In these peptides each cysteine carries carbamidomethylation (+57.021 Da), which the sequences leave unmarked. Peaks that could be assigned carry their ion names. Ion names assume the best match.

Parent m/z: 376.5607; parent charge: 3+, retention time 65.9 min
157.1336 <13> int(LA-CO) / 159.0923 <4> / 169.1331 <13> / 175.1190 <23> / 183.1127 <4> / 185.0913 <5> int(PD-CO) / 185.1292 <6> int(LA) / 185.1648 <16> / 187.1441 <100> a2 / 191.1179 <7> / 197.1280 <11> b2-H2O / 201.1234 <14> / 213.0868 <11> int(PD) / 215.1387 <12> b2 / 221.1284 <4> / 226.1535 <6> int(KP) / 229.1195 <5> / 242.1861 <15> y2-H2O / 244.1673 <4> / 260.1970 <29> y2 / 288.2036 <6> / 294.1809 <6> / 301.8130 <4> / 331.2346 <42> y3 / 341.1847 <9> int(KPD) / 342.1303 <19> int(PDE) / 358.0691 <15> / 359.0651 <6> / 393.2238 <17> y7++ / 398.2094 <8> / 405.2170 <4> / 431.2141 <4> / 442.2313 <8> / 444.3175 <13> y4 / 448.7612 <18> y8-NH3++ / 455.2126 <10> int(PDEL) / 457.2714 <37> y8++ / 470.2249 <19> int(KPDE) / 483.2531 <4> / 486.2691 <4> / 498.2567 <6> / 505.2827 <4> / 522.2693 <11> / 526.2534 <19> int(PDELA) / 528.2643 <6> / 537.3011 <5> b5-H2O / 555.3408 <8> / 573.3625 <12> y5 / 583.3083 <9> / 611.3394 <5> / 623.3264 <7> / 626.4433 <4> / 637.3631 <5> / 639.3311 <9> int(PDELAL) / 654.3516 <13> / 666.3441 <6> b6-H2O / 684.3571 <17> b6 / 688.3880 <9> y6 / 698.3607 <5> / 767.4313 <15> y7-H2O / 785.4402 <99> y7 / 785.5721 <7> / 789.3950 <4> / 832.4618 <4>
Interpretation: TIKPDELALK (prob. 0.99)
Mods: none; Formula: C51H90N12O16; Theoretical neutral mass: 1126.6598 Da; Precursor error: +0.4 ppm; Intensity explained: 69%; Backbone bonds with an ion: 7 of 9; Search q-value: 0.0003; Neutral mass: 1126.660 Da

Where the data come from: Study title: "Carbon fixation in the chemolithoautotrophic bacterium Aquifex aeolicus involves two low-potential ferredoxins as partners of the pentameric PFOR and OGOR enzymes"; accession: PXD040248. Source organism: Aquifex aeolicus. Sample conditions: strain: VF5; material: cells; medium: SME mineral medium with thiosulfate under H2/CO2; time: late exponential phase; extract: total protein extract (5% SDS), S-Trap digestion. The enzyme used for digestion was trypsin. Mass spectrometer: Q Exactive. Fragmentation method: HCD.